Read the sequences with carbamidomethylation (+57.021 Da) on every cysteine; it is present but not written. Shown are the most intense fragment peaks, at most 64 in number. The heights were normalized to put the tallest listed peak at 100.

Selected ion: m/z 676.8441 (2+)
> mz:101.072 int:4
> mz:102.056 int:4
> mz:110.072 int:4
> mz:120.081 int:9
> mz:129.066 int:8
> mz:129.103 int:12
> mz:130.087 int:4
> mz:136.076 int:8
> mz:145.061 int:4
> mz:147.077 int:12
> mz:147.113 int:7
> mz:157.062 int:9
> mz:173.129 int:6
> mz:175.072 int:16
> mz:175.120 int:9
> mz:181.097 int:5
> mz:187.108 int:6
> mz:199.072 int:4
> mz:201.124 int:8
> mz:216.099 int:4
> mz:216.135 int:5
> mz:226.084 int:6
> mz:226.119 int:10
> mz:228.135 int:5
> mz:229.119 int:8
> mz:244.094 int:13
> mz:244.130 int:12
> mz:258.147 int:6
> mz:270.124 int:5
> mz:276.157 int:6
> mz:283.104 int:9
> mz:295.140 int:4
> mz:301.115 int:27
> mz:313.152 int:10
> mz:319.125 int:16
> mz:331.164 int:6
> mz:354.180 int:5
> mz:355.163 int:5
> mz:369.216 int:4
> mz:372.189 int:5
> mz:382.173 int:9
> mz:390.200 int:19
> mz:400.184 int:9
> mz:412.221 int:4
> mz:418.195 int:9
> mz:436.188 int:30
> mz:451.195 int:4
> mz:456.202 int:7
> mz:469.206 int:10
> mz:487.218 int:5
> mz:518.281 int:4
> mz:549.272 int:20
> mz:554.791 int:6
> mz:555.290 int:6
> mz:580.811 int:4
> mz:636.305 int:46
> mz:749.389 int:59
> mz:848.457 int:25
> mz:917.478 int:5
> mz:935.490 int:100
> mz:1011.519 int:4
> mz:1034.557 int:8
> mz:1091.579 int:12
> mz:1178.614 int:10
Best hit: SSSGVSVLSLCEK (confidence 0.99)
Theoretical neutral mass: 1351.6653 Da
Mass error: +6.1 ppm
Bonds covered: 11 of 12
Protein's organism: Homo sapiens
Neutral mass: 1351.674 Da
Residues whose order the peaks leave open: none
Ions assigned: 935.490: y8, 749.389: y6, 636.305: y5, 436.188: y3, 301.115: b4-H2O, 848.457: y7, 549.272: y4, 390.200: a5, 175.072: b2, 319.125: b4, 244.094: b3-H2O, 244.130: int SGV, 1091.579: y10, 129.103: y1-H2O, 147.077: a2, 1178.614: y11, 226.119: int SGV-H2O, 418.195: b5, 400.184: b5-H2O, 157.062: b2-H2O, 1034.557: y9, 201.124: int LS, 147.113: y1, 258.147: y2-H2O, 331.164: int SSGV, 276.157: y2, 187.108: int VS, 173.129: int LS-CO, 487.218: b6-H2O, 580.811: y11-H2O 2+, 145.061: int SG, 102.056: imm(E), 130.087: y1-NH3

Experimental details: Source species: Homo sapiens. Sample details: material: colorectal tissue, microdissected cells (FFPE); clinical group: cancer. The experiment used HCD for fragmentation.